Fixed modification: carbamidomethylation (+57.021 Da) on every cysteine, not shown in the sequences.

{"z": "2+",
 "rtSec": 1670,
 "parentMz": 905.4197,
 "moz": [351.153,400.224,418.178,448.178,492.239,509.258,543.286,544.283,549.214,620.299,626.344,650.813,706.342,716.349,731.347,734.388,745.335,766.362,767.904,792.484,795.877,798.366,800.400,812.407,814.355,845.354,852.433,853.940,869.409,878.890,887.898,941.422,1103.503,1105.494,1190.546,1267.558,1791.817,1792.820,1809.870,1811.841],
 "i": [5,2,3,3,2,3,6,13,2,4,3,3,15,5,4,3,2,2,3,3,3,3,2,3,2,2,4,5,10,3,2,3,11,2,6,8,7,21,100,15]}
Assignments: y5 at 543.286, y6 at 706.342, y7 at 869.409, y9 at 1103.503, y10 at 1190.546, y12^2+ at 716.349, b5 at 492.239, b6 at 620.299, b9 at 941.422, b11 at 1267.558, y11-18^2+ at 650.813
Putative peptide: ASGYLQSSFYYPNQGK [fairly high]
Chemical formula: C83H116N20O26 | Theoretical neutral mass: 1808.8370 Da | Error: -6.7 ppm | Explained intensity: 24% | Bond coverage: 7 of 15 | Species: Periconia digitata | Measured neutral mass: 1808.825 Da

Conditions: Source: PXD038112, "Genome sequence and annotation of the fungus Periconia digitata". The sample under study is from Periconia digitata. Recorded for this sample: strain: Y3 (CNCM I-4278); material: mycelium. Enzymatic digestion was performed using trypsin. Data acquired on timsTOF Pro.